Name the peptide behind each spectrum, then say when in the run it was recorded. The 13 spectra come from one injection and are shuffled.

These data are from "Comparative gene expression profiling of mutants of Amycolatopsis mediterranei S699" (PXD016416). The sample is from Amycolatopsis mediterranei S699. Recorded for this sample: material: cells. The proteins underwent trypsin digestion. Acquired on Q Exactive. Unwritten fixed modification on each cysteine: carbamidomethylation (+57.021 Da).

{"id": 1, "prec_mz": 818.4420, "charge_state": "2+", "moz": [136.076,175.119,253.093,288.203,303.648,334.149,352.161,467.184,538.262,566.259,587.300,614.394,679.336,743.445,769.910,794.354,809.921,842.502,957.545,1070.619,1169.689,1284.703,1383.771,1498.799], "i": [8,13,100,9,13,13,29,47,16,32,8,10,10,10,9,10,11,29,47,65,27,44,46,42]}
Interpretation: HDVDVLDVEQVVIR, probability 99%
Ions assigned:
175.119  y_1
253.093  b_2
288.203  y_2
334.149  b_3-H2O
352.161  b_3
467.184  b_4
538.262  a_5
566.259  b_5
614.394  y_5
679.336  b_6
743.445  y_6
794.354  b_7
809.921  precursor-NH3^2
842.502  y_7
957.545  y_8
1070.619  y_9
1169.689  y_10
1284.703  y_11
1383.771  y_12
1498.799  y_13
RT (min): 47.7

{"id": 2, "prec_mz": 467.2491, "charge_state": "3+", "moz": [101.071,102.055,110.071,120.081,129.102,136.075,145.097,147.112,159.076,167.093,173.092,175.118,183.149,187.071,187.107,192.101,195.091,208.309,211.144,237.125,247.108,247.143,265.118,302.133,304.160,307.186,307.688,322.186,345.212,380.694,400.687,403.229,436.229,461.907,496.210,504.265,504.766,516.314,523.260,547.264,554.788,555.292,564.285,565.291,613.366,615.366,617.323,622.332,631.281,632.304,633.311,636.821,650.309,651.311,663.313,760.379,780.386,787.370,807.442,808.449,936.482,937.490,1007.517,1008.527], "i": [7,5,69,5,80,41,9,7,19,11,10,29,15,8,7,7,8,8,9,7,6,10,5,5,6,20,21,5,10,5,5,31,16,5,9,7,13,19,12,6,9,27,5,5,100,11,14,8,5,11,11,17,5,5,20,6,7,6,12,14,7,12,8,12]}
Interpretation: KYTAEGHPIVER, probability 99%
Ions assigned:
102.055  Imm-E
110.071  Imm-H
136.075  Imm-Y
145.097  internal TA-CO
159.076  internal EG-CO
173.092  internal TA
175.118  y_1
183.149  internal PI-CO
187.071  internal EG
211.144  internal PI
237.125  internal YT-CO
247.108  internal YT-H2O
265.118  internal YT
302.133  internal TAE
304.160  y_2
307.186  y_5^2
403.229  y_3
504.265  y_9^2
516.314  y_4
554.788  y_10^2
613.366  y_5
632.304  b_6-H2O
650.309  b_6
787.370  b_7
807.442  y_7
936.482  y_8
1007.517  y_9
RT (min): 25.6

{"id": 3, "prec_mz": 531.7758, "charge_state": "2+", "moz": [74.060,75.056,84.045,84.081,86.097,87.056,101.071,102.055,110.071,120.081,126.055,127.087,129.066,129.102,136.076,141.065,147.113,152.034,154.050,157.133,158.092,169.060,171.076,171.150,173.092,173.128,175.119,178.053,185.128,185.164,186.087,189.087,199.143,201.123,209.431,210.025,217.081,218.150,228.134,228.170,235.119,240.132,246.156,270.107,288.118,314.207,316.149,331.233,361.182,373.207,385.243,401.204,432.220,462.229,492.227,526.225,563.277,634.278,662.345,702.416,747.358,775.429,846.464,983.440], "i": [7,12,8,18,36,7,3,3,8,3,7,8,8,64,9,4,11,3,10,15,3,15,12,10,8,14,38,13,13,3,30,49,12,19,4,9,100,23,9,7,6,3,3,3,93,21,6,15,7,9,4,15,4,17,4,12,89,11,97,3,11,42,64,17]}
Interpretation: SEALVTTGER, probability 99%
Ions assigned:
74.060  Imm-T
84.045  Imm-E-H2O
86.097  Imm-L/I
102.055  Imm-E
157.133  internal AL-CO
158.092  y_1-NH3
173.128  internal VT-CO
175.119  y_1
185.128  internal AL
189.087  a_2
201.123  internal VT
217.081  b_2
270.107  b_3-H2O
288.118  b_3
314.207  internal LVT
361.182  y_3
373.207  a_4
385.243  internal ALVT
401.204  b_4
462.229  y_4
563.277  y_5
662.345  y_6
775.429  y_7
846.464  y_8
RT (min): 32.8

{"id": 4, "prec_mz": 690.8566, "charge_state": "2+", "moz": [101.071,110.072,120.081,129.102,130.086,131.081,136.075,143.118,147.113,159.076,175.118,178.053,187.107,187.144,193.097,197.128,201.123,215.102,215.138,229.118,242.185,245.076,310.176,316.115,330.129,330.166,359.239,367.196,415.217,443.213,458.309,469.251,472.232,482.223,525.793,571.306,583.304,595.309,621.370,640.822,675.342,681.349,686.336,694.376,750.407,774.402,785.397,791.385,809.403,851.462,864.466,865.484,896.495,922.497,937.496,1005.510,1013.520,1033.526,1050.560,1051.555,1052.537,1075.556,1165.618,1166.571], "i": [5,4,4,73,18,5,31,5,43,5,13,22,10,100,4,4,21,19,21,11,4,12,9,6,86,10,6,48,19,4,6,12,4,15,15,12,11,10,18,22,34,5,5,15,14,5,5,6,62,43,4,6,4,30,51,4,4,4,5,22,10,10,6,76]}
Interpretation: TLDEATEYVALR, probability 99%
Ions assigned:
136.075  Imm-Y
175.118  y_1
187.144  a_2
197.128  b_2-H2O
215.138  b_2
316.115  internal DEA
330.166  b_3
359.239  y_3
367.196  y_6-NH3^2
458.309  y_4
621.370  y_5
750.407  y_6
851.462  y_7
922.497  y_8
1033.526  y_9-H2O
1051.555  y_9
1166.571  y_10
Probable second peptide in the scan: VDDIKDVLDGYK, 2+, precursor 690.36. Ions: y_1 147.113, b_2 215.102, y_2 310.176, b_3 330.129, b_4 443.213, y_4 482.223, b_5 571.306, y_5 595.309, b_6 686.336, y_6 694.376, b_7 785.397, y_7 809.403, y_8 937.496
RT (min): 41.8

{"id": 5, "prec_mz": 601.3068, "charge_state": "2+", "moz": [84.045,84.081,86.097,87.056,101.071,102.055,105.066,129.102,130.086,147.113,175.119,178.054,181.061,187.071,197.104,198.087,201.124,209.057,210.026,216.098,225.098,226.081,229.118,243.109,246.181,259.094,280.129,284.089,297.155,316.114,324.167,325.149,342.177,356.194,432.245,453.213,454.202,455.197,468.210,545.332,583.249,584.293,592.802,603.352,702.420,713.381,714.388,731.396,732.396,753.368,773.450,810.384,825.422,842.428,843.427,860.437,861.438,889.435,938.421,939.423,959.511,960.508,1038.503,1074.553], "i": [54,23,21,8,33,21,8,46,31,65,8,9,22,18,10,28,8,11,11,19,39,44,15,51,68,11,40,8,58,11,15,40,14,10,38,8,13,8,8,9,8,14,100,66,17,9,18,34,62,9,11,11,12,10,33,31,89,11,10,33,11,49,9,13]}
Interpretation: QNVEEGLGEVK, probability 99%
Ions assigned:
84.045  Imm-E-H2O
84.081  Imm-K-NH3
86.097  Imm-L/I
87.056  Imm-N
101.071  a_1
102.055  Imm-E
129.102  y_1-H2O
130.086  y_1-NH3
147.113  y_1
187.071  internal EG
201.124  internal VE-CO
225.098  b_2-H2O
226.081  b_2-NH3
229.118  internal VE
243.109  b_2
246.181  y_2
259.094  internal EE
316.114  internal EEG
324.167  b_3-H2O
325.149  b_3-NH3
342.177  b_3
432.245  y_4
453.213  b_4-H2O
545.332  y_5
713.381  y_7-H2O
731.396  y_7
842.428  y_8-H2O
860.437  y_8
938.421  b_9-H2O
959.511  y_9
RT (min): 31.6

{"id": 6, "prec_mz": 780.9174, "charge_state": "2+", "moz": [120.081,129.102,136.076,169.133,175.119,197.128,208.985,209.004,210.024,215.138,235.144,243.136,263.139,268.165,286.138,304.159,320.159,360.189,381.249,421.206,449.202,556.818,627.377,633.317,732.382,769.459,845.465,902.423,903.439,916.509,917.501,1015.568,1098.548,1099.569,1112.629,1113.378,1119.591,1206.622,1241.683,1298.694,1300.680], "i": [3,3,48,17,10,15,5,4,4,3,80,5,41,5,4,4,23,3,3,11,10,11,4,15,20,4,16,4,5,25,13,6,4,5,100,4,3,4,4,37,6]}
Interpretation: YVGEPVALVVTEER, probability 99%
Ions assigned:
136.076  Imm-Y
169.133  internal PV-CO
175.119  y_1
197.128  internal PV
235.144  a_2
263.139  b_2
268.165  internal PVA
286.138  internal VGE
304.159  y_2
320.159  b_3
381.249  internal PVAL
421.206  a_4
449.202  b_4
556.818  y_10^2
633.317  y_5
732.382  y_6
845.465  y_7
916.509  y_8
1015.568  y_9
1112.629  y_10
1241.683  y_11
1298.694  y_12
RT (min): 53.3

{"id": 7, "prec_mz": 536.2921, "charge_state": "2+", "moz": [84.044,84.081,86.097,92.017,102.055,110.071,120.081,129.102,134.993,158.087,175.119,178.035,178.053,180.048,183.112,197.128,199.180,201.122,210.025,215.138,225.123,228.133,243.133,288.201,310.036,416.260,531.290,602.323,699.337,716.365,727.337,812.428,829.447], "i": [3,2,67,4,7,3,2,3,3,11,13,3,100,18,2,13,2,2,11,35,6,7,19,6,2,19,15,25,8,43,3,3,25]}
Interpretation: ELLNADQLR, probability 99%
Ions assigned:
84.044  Imm-E-H2O
86.097  Imm-L/I
102.055  a_1
175.119  y_1
215.138  a_2
225.123  b_2-H2O
228.133  internal LN
243.133  b_2
288.201  y_2
416.260  y_3
531.290  y_4
602.323  y_5
699.337  y_6-NH3
716.365  y_6
812.428  y_7-NH3
829.447  y_7
RT (min): 37.1

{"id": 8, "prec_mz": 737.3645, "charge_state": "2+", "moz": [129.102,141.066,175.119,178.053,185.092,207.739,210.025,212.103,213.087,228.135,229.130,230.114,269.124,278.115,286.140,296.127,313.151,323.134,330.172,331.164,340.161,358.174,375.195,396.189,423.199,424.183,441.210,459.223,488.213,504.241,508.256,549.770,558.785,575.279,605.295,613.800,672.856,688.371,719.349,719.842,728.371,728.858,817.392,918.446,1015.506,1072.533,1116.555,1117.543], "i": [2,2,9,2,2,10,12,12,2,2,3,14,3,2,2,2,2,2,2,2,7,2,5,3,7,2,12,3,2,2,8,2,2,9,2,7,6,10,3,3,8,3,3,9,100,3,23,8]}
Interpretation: AGTQTPTELAEAER, probability 99%
Ions assigned:
175.119  y_1
212.103  b_3-H2O
230.114  b_3
313.151  internal TQT-H2O
331.164  internal TQT
340.161  b_4-H2O
358.174  b_4
375.195  y_3
441.210  b_5-H2O
459.223  b_5
504.241  y_4
508.256  y_9^2
549.770  y_10-H2O^2
558.785  y_10^2
575.279  y_5
613.800  y_11-H2O^2
688.371  y_6
728.371  precursor-H2O^2
728.858  precursor-NH3^2
817.392  y_7
918.446  y_8
1015.506  y_9
1116.555  y_10
RT (min): 32.2

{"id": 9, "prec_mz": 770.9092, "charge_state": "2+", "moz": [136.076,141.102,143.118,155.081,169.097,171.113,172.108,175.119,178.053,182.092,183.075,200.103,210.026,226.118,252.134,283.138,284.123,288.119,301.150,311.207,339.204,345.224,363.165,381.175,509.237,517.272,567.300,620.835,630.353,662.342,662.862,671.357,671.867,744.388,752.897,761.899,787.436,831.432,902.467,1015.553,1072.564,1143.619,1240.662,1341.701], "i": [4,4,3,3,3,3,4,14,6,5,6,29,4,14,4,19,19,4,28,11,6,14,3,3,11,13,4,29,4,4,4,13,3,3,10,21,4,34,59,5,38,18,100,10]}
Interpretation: QATPAGLASNLGDAVR, probability 99%
Ions assigned:
141.102  internal PA-CO
143.118  internal GL-CO
169.097  internal PA
171.113  internal GL
172.108  a_2
175.119  y_1
182.092  b_2-H2O
183.075  b_2-NH3
200.103  b_2
226.118  internal PAG
283.138  b_3-H2O
284.123  b_3-NH3
301.150  b_3
339.204  internal PAGL
345.224  y_3
381.175  b_4-NH3
509.237  b_6-NH3
517.272  y_5
620.835  y_13^2
630.353  y_6
671.357  y_14^2
761.899  precursor-H2O^2
831.432  y_8
902.467  y_9
1015.553  y_10
1072.564  y_11
1143.619  y_12
1240.662  y_13
1341.701  y_14
RT (min): 48.5

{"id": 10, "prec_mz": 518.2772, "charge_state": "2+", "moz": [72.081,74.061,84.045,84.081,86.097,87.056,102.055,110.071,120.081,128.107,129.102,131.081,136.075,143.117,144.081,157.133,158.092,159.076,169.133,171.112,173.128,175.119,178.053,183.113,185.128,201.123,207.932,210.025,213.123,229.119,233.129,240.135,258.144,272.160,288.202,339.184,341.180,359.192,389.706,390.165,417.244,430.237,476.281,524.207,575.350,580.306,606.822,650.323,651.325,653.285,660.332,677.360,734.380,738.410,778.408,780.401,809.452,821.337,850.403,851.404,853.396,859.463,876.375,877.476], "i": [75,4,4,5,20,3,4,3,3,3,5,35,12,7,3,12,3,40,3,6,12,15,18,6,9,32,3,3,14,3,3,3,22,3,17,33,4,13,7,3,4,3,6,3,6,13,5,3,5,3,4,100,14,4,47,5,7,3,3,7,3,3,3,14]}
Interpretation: SAVTPYELR, probability 99%
Ions assigned:
72.081  Imm-V
74.061  Imm-T
84.045  Imm-E-H2O
86.097  Imm-L/I
102.055  Imm-E
131.081  a_2
136.075  Imm-Y
143.117  internal AV-CO
158.092  y_1-NH3
159.076  b_2
171.112  internal AV
173.128  internal VT-CO
175.119  y_1
183.113  internal VT-H2O
201.123  internal VT
240.135  b_3-H2O
258.144  b_3
272.160  internal AVT
288.202  y_2
339.184  y_5^2
341.180  b_4-H2O
359.192  b_4
389.706  y_6^2
390.165  internal PYE
417.244  y_3
430.237  y_7-H2O^2
580.306  y_4
660.332  y_5-NH3
677.360  y_5
778.408  y_6
859.463  y_7-H2O
877.476  y_7
RT (min): 41.7

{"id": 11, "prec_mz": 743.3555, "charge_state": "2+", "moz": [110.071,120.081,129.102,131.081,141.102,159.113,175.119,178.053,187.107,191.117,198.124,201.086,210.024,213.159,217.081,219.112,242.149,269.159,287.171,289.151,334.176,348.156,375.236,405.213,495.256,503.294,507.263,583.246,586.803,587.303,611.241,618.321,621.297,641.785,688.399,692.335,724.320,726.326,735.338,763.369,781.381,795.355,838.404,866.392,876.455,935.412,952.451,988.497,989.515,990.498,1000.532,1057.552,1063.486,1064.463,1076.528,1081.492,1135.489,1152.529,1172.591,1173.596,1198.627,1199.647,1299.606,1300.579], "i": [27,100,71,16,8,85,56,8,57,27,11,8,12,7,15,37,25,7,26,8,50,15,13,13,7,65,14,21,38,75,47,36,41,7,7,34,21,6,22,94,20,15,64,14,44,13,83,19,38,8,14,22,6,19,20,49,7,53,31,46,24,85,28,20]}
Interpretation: SVFAENGYDGATVR, probability 99%
Ions assigned:
120.081  Imm-F
159.113  a_2
175.119  y_1
187.107  b_2
191.117  internal FA-CO
201.086  internal AE
219.112  internal FA
334.176  b_3
348.156  internal FAE
375.236  y_3
405.213  b_4
503.294  y_5
618.321  y_6
641.785  y_12-NH3^2
763.369  y_7-H2O
781.381  y_7
838.404  y_8
952.451  y_9
1063.486  y_10-H2O
1064.463  y_10-NH3
1081.492  y_10
1152.529  y_11
1299.606  y_12
RT (min): 36.9

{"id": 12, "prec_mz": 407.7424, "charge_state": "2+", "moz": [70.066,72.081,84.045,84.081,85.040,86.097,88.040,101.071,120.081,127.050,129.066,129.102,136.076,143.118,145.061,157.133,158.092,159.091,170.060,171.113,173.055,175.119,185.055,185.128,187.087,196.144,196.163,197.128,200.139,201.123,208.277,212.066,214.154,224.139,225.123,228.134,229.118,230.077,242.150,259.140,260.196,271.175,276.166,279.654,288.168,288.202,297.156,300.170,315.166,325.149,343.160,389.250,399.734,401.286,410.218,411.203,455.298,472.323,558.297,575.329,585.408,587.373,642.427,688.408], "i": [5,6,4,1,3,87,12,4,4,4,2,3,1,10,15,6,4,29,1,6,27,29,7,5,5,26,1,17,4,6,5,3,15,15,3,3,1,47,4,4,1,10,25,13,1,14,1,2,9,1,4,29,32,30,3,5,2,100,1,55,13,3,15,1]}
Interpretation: DGGLAILR, probability 99%
Ions assigned:
86.097  Imm-L/I
88.040  a_1
143.118  internal GL-CO
145.061  a_2
157.133  internal LA-CO
158.092  y_1-NH3
171.113  internal GL
173.055  b_2
175.119  y_1
185.128  internal LA
212.066  b_3-H2O
228.134  internal GGL
230.077  b_3
242.150  internal GLA
271.175  y_2-NH3
288.202  y_2
315.166  a_4
325.149  b_4-H2O
343.160  b_4
401.286  y_3
455.298  y_4-NH3
472.323  y_4
585.408  y_5
642.427  y_6
RT (min): 47.5

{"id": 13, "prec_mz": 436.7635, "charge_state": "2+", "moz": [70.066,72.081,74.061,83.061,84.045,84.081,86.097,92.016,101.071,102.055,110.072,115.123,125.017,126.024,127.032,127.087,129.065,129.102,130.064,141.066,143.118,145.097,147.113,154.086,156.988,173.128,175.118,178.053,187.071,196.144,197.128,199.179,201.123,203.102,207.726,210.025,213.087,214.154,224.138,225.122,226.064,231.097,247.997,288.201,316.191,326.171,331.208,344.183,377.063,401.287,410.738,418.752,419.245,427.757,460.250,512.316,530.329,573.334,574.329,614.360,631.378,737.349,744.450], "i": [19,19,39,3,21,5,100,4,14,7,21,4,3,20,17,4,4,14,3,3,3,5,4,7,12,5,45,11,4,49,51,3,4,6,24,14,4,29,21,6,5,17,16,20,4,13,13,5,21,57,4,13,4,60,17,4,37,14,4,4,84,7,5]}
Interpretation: QLTELIR, probability 99%
Ions assigned:
74.061  Imm-T
84.045  Imm-E-H2O
86.097  Imm-L/I
101.071  a_1
102.055  Imm-E
175.118  y_1
203.102  internal TE-CO
213.087  internal TE-H2O
214.154  a_2
224.138  b_2-H2O
225.122  b_2-NH3
231.097  internal TE
288.201  y_2
316.191  y_5^2
326.171  b_3-NH3
344.183  internal LTE
401.287  y_3
427.757  precursor-H2O^2
512.316  y_4-H2O
530.329  y_4
631.378  y_5
744.450  y_6
RT (min): 36.2